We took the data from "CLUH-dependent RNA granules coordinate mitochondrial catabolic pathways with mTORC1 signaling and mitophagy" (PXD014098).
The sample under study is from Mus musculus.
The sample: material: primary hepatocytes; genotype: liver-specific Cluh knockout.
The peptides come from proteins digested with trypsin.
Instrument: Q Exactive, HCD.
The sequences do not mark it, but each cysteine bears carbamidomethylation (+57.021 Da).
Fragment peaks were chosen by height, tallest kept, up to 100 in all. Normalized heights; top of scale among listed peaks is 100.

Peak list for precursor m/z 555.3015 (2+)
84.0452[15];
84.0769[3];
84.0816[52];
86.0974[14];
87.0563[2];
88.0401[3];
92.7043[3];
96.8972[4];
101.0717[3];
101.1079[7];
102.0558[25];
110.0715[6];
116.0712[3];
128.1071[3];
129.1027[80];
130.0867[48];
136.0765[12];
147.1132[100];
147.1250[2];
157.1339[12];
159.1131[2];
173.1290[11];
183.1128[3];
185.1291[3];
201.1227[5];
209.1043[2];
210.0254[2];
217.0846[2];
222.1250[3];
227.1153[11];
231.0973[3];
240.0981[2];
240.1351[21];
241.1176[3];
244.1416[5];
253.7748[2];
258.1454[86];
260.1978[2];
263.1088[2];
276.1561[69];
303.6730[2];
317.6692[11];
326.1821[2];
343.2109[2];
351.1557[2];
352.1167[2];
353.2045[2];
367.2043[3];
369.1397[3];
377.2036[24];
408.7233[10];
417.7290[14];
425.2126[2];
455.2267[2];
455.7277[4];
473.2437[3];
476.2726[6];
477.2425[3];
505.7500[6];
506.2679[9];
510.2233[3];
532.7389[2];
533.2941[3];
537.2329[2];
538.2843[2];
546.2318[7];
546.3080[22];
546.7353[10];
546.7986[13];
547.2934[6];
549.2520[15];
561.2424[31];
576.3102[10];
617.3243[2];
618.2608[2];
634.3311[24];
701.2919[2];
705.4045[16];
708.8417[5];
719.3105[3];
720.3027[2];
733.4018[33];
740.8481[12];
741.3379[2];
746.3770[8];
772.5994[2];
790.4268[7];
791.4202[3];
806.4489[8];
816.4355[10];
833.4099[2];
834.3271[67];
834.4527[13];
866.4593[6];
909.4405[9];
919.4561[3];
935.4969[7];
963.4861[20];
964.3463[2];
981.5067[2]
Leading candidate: SRVYQVTEK (0.99)
Monoisotopic mass: 1108.5877 Da | Matched intensity: 66% | Bonds covered: 7 of 8 | Organism: Mus musculus | Observed mass: 1108.588 Da
Ion assignments: 147.1132 -> y1 | 276.1561 -> y2 | 377.2036 -> y3 | 476.2726 -> y4 | 866.4593 -> y7 | 244.1416 -> b2 | 343.2109 -> b3 | 506.2679 -> b4 | 634.3311 -> b5 | 317.6692 -> b5++ | 733.4018 -> b6 | 367.2043 -> b6++ | 834.4527 -> b7 | 417.7290 -> b7++ | 963.4861 -> b8 | 129.1027 -> y1-H2O | 130.0867 -> y1-NH3 | 258.1454 -> y2-H2O | 227.1153 -> b2-NH3 | 326.1821 -> b3-NH3 | 816.4355 -> b7-H2O | 408.7233 -> b7-H2O++ | 473.2437 -> b8-H2O++ | 705.4045 -> a6 | 806.4489 -> a7 | 935.4969 -> a8 | 173.1290 -> int. VT-CO | 183.1128 -> int. VT-H2O | 201.1227 -> int. VT | 231.0973 -> int. TE | 84.0452 -> immonium E-H2O | 84.0816 -> immonium K-NH3 | 101.0717 -> immonium Q | 101.1079 -> immonium K | 102.0558 -> immonium E | 136.0765 -> immonium Y